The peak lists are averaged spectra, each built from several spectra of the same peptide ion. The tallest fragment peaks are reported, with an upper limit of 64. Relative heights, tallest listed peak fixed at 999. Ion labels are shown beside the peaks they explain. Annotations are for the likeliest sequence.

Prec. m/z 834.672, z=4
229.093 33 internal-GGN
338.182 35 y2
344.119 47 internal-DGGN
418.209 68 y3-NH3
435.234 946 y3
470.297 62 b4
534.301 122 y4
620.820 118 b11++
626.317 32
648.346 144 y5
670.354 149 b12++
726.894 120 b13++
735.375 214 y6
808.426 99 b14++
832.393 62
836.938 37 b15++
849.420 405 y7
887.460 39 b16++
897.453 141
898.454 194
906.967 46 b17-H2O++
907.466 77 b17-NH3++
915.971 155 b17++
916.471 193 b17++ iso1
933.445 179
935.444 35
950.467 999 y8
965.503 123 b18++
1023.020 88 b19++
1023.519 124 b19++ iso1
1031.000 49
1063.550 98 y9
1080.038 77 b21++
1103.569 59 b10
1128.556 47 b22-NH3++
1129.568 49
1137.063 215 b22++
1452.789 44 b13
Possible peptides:
* ILKDYGNEAVHVLYGTGVDGGNITNSNVPYR [confident]
Modifications: none
Chemical formula: C147H227N41O48
Theoretical neutral mass: 3334.6582 Da
Intensity explained: 87%
Source protein: Probable dimethyl sulfoxide reductase chain YnfF (ynfF, P77783)
Protein positions: 149-179
Species: Escherichia coli
Order not fixed by the main ion series: I1-D4, Y5-V10, Y30-R31

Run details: The analysed material came from Escherichia coli. Note that fragmentation was by HCD.